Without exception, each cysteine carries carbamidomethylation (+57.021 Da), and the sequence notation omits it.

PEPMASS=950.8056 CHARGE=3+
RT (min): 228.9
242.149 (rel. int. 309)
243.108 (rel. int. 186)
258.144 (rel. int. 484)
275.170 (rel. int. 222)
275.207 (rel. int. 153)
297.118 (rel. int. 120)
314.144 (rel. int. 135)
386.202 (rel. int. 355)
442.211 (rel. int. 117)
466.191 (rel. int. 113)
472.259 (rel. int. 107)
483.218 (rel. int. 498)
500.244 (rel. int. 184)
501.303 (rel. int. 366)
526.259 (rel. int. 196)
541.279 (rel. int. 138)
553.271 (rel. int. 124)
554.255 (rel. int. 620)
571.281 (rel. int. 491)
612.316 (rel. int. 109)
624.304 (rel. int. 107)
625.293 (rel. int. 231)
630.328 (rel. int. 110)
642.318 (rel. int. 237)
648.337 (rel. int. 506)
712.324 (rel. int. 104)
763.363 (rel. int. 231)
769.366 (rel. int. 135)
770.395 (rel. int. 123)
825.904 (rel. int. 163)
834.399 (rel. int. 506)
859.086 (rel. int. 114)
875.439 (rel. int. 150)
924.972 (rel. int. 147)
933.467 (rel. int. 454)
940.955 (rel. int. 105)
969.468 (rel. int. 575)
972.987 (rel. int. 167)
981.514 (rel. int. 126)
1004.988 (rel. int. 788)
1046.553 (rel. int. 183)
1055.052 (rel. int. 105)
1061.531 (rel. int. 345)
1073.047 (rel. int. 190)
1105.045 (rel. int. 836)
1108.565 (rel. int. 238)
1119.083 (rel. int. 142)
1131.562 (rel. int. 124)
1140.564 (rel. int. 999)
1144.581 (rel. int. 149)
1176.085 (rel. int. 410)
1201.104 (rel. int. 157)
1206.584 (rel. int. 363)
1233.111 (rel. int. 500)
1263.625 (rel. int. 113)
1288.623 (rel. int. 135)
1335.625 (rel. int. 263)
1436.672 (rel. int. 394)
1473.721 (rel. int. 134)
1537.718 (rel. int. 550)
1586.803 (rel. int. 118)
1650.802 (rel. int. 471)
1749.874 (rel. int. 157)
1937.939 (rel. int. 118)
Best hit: SGLQNAASIAGMVLTTECIVADM(+15.99)PEKK
Confidence in the match: confident
Modified residues: oxidation on M23; Formula: C119H204N32O42S3; Monoisotopic mass: 2849.3973 Da; Precursor mass error: -0.8 ppm; Cleavages seen: 22 of 26; Precursor neutral mass: 2849.395 Da; Residues whose order the peaks leave open: S1-L3, P24-E25
Peak labels:
1140.564 → y21^2
1105.045 → y20^2
1004.988 → y18^2
554.255 → b6-17
969.468 → y17^2
1537.718 → y13
834.399 → y7
648.337 → y5
1233.111 → y23^2
483.218 → b5-17
571.281 → b6
258.144 → b3
1650.802 → y14
933.467 → y8
1176.085 → y22^2
1436.672 → y12
501.303 → y4
1206.584 → y10
386.202 → b4
1061.531 → y19^2
242.149 → y4-18^2
1335.625 → y11
1108.565 → y21-64^2
642.318 → b7
763.363 → y6
625.293 → b7-17
1073.047 → y20-64^2
243.108 → internal-QN
500.244 → b5
1046.553 → y9
972.987 → y18-64^2
825.904 → y14^2
1749.874 → y15
1201.104 → y23-64^2
275.207 → y2
875.439 → y15^2
769.366 → y13^2
314.144 → internal-QNA
1288.623 → y24-17^2
1473.721 → y13-64
1131.562 → y21-18^2
553.271 → b6-18
1937.939 → y17
1586.803 → y14-64
630.328 → y5-18
624.304 → b7-18
940.955 → y16^2
712.324 → b8-17

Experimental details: Proteolytic enzyme: trypsin. MS instrument: Q Exactive | fragmentation: HCD.